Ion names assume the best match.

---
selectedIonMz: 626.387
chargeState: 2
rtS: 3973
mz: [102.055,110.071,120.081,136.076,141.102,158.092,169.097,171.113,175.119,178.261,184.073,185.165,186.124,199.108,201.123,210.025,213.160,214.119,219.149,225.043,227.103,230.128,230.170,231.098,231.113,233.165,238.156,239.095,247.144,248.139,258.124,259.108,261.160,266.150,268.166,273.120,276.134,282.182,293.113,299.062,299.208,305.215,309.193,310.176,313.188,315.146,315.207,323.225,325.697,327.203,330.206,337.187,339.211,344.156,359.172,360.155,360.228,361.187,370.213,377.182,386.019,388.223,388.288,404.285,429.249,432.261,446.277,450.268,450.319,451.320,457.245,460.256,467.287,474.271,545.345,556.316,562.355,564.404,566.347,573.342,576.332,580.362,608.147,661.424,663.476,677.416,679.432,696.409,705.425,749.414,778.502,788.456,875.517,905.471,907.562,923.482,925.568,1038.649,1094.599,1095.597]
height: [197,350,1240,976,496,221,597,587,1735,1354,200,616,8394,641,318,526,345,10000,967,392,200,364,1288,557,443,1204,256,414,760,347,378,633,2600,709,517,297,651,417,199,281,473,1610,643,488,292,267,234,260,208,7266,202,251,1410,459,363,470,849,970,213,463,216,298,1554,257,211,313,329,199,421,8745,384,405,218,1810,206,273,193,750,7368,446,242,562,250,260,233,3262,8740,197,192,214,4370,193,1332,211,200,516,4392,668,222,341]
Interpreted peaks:
451.320 y1
566.347 y2
679.432 y3
778.502 y4
925.568 y5
1038.649 y6
214.119 b2
327.203 b3
474.271 b4
573.342 b5
661.424 y3-H2O
907.562 y5-H2O
309.193 b3-H2O
310.176 b3-NH3
457.245 b4-NH3
556.316 b5-NH3
186.124 a2
299.208 a3
446.277 a4
545.345 a5
185.165 int(VI-CO)
213.160 int(VI)
219.149 int(FV-CO)
233.165 int(IF-CO)
247.144 int(FV)
261.160 int(IF)
360.228 int(VIF)
120.081 Imm-F
305.215 tag ion
Peptide call: NVIFVIDK[TMTpro]
Reliability: almost certain
Mods: a TMTpro tag on K8
Chemical formula: C53[13C]7H99N11[15N]2O15
Explained intensity: 68%
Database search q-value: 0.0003
Neutral mass: 1250.759 Da
Stretches of unproven order: N1-V2

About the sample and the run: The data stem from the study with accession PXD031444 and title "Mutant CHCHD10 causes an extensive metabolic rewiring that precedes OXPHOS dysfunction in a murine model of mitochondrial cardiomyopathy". In terms of species, the sample is from Mus musculus. Proteolysis: trypsin. The mass spectrometer used was Orbitrap Fusion Lumos, with HCD as the fragmentation method.